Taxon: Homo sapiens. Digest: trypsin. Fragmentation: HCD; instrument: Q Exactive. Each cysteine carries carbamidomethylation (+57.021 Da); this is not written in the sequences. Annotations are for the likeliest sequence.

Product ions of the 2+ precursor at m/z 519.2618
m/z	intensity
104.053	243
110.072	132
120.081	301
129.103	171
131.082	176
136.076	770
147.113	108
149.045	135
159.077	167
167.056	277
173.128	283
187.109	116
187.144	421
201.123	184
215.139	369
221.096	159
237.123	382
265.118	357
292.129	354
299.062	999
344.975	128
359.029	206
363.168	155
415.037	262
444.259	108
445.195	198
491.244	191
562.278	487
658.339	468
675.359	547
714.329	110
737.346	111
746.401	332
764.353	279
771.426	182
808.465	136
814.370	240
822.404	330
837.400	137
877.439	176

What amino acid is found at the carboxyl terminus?
Residue: arginine (R).

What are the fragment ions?
m/z 491.24: y4
m/z 562.28: y5
m/z 746.40: y7
m/z 292.13: b3
m/z 363.17: b4
m/z 675.36: b7
m/z 658.34: y6-NH3
m/z 104.05: Imm-M
m/z 136.08: Imm-Y

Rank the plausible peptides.
  AGYALAQMGR | 99%

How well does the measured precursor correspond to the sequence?
Error in ppm: -3.2 (calculated m/z 519.2635).

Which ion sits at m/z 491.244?
m/z 491.244 is assigned as y4, that is, the last 4 residues (QMGR), charge 1+.

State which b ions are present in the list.
b3, b4 and b7.

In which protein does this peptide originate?
Complement C3 (C3, P01024), residues 1192 to 1201.